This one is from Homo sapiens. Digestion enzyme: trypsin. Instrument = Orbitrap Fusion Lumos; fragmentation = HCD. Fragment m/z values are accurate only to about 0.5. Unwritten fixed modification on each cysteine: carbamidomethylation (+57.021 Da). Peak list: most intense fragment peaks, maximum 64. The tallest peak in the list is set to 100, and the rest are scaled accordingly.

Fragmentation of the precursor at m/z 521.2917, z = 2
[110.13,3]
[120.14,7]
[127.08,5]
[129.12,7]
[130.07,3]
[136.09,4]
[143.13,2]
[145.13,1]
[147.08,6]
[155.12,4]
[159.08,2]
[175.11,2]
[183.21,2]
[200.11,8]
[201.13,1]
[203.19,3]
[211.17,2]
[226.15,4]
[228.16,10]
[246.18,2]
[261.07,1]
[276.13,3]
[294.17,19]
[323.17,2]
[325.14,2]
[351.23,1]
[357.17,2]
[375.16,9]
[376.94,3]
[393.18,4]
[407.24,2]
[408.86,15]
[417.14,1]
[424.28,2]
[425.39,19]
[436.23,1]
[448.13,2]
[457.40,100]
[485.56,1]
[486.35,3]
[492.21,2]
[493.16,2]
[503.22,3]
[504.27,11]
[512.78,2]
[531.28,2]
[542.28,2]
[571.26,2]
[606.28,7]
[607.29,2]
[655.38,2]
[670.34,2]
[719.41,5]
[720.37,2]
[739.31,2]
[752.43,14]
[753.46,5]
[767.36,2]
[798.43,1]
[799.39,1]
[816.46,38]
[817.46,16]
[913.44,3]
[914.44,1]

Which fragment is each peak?
y1 +K	147.08
y2 +V	246.18
y3 +M[+15.9949]	393.18
y4 +V	492.21
y5 +N	606.28
y6 +I	719.41
y7 +P	816.46
y7++	408.86
y8 +P	913.44
y8++	457.40
b3 +AGP	226.15
b5 +PI	436.23
y2-H2O	228.16
y3-H2O	375.16
y5 M+1	607.29
y6 M+1	720.37
y7 M+1	817.46
y8 M+1	914.44

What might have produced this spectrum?
AGPPINVM[+15.9949]VK (very high, 99%)

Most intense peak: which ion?
It is y8++ at m/z 457.40: the last 8 residues (PPINVMVK), charge 2+.

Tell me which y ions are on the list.
y1, y2, y3, y4, y5, y6, y7 and y8.

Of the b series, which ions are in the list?
b3 and b5.